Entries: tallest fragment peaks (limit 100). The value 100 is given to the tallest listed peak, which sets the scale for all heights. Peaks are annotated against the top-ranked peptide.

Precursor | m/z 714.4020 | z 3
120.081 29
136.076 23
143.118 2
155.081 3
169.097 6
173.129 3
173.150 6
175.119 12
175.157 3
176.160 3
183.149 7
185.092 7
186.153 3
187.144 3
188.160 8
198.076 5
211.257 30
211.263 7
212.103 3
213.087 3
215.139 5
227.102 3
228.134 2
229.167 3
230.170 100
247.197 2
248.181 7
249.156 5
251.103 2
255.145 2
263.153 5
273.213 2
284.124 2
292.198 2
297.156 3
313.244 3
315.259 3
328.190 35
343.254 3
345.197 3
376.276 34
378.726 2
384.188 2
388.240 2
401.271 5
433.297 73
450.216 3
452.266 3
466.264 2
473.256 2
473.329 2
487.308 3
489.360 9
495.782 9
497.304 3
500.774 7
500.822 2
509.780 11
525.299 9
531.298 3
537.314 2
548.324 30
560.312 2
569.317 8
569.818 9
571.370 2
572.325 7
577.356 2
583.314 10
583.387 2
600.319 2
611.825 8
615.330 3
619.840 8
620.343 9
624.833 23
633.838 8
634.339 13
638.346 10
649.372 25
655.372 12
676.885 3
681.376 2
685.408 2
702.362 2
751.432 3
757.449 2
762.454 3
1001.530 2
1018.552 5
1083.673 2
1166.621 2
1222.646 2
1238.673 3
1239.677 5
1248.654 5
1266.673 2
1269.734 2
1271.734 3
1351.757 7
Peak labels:
376.276 → y1 +K(tmt)
433.297 → y2 +G
548.324 → y3 +N(deam)
649.372 → y4 +T
762.454 → y5 +I
655.372 → b4
328.190 → b4++
466.264 → b6++ +LY
1018.552 → b7 +S
509.780 → b7++
583.314 → b8++ +F
1266.673 → b9 +T
633.838 → b9++
531.298 → y3-NH3
638.346 → b4-NH3
751.432 → b5-NH3
1001.530 → b7-NH3
500.774 → b7-H2O++
1248.654 → b9-H2O
624.833 → b9-H2O++
681.376 → b10-H2O++
1238.673 → a9
185.092 → int. PD-CO
187.144 → int. TL-CO
213.087 → int. PD
215.139 → int. TL
251.103 → int. YS
120.081 → imm. F
136.076 → imm. Y
230.170 → intact tag
634.339 → b9++ isotope
1239.677 → a9 isotope
Peptide call: (tmt)-GRPDLYSFTLITN(deam)GK(tmt), 0.99
Formula: C92[13C]8H159N21[15N]2O28; Monoisotopic mass: 2140.1934 Da; Share of listed intensity explained: 62%; Neutral mass: 2140.184 Da; Order taken from the database: G1-D4, L5-Y6

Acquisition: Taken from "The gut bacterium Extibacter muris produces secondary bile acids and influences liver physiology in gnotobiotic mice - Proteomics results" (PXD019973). Biological source: Mus musculus. Sample conditions: material: liver. Enzyme: trypsin. Instrument for these spectra: Q Exactive HF.